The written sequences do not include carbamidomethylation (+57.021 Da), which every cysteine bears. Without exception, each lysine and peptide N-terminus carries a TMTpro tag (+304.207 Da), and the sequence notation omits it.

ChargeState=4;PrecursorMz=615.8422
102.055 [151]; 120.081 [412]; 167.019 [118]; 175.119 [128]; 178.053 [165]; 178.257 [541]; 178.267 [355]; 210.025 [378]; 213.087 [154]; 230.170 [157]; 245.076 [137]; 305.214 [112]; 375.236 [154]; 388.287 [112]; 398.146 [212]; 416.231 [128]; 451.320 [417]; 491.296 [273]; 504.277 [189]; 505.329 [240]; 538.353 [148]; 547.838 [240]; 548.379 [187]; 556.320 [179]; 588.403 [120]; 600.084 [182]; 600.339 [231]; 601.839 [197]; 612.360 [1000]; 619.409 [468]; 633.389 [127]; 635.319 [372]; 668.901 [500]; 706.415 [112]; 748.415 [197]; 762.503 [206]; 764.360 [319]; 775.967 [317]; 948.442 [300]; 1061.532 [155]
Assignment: SLQDTAEVLSLENHPAK, strong
Formula: C95[13C]14H180N24[15N]4O35
Monoisotopic mass: 2459.3517 Da
Error: -4.9 ppm
Backbone bonds with an ion: 7 of 16
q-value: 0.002
Protein: Microtubule-actin cross-linking factor 1, isoforms 1/2/3/4 (Macf1, Q9QXZ0)
Protein positions: 738-754
Fragment annotation:
mz,ion
619.41,y3
451.32,y1
505.33,b2
600.34,y8++
748.42,b4
102.06,immonium E
633.39,b3
305.21,tag ion
706.42,y10++

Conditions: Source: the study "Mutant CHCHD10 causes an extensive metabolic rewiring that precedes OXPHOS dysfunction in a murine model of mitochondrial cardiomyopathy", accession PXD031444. In terms of species, the sample is from Mus musculus. Sample conditions: material: heart. For digestion, trypsin was used. Fragment spectra were generated by HCD and measured on Orbitrap Fusion Lumos.